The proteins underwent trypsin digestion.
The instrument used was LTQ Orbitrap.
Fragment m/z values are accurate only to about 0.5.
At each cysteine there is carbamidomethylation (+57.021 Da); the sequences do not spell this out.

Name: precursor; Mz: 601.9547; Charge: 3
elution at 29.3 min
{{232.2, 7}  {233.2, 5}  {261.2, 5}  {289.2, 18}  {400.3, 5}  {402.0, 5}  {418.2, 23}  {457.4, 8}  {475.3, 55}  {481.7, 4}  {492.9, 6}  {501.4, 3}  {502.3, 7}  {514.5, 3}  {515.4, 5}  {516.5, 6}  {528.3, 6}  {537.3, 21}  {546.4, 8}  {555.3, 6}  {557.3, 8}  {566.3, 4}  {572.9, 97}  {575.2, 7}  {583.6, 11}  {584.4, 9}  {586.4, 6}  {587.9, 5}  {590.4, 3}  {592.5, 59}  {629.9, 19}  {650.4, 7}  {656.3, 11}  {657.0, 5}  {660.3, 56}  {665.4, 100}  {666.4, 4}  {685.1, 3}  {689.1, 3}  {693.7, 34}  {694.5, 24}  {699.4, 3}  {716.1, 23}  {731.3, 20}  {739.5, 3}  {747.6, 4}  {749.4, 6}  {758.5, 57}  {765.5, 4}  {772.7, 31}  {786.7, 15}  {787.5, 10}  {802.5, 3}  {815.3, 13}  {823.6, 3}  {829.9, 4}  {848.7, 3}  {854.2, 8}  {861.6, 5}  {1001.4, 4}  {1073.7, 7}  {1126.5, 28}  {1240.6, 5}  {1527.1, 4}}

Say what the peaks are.
232.2	y2 +GR
289.2	y3 +G
418.2	y4 +E
475.3	y5 +G
546.4	y6 +A
660.3	y8 +GG
731.3	y9 +A
802.5	y10 +A
1001.4	y13 +GAA
501.4	y13^2
1073.7	b13
572.9	b14^2 +A
629.9	b16^2 +GG
665.4	b17^2 +A
693.7	b18^2 +G
758.5	b19^2 +E
400.3	y4-H2O
586.4	y7-NH3
592.5	b15-H2O^2
1240.6	b16-H2O
656.3	b17-H2O^2
749.4	b19-H2O^2
786.7	b20^2 or y20-H2O^2
815.3	b21^2 or y21-H2O^2

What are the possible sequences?
RGYGPGSGAGAAAAGGAGEGGR
Posterior probability: 0.99

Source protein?
Major ampullate spidroin 3C variant 1 (MaSp3C1, A0A8X6USJ2), residues 493 to 514.

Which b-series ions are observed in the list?
b13, b14, b16, b17, b18 and b19.